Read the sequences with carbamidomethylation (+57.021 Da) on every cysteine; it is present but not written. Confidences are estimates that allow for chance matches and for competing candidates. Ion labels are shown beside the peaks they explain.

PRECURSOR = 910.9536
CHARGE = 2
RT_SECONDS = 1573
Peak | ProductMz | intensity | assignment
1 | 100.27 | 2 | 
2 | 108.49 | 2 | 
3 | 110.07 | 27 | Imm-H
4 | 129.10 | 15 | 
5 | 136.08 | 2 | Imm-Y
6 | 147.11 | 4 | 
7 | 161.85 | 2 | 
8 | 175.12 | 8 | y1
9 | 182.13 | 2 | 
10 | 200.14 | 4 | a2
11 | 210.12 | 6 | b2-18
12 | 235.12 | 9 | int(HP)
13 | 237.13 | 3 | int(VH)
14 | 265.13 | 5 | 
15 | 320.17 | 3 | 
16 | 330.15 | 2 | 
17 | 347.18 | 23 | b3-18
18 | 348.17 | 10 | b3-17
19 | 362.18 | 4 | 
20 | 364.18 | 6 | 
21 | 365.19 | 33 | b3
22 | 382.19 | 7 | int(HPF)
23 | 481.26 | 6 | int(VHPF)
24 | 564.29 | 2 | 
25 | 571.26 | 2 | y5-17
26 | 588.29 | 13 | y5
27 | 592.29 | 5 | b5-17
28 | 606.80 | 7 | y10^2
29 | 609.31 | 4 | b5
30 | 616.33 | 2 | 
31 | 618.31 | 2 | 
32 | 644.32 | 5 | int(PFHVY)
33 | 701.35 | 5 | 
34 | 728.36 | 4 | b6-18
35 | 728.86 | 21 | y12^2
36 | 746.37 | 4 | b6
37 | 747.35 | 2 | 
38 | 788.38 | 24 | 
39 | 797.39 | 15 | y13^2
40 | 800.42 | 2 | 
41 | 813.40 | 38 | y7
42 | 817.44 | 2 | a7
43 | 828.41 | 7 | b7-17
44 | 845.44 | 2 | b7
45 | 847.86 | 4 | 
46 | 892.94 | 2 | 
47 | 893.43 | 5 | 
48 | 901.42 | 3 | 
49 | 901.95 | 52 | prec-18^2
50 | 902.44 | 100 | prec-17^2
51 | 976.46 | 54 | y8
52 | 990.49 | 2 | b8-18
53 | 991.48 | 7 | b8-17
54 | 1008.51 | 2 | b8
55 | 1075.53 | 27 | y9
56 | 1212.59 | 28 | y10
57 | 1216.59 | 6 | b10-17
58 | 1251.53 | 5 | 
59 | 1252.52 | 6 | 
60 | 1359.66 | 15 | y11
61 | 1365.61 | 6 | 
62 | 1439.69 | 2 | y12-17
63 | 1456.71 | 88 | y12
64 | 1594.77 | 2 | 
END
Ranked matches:
- QVHPFHVYPQPGMQR (0.99)
Theoretical neutral mass: 1819.8940 Da; Matched intensity: 84%; Bonds covered: 9 of 14; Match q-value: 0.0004; Protein match: BAG family molecular chaperone regulator 3 (BAG3, O95817); Organism: Homo sapiens; Order not fixed by the main ion series: Q1-V2, P9-Q10, P11-Q14

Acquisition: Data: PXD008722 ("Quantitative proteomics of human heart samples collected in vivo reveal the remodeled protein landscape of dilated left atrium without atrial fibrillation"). The sample was sourced from Homo sapiens. Conditions of this sample: material: right atrium biopsy; clinical group: mitral valve regurgitation; fraction: 5. Enzymatic digestion was performed using trypsin. Fragment spectra were generated by HCD and measured on Q Exactive.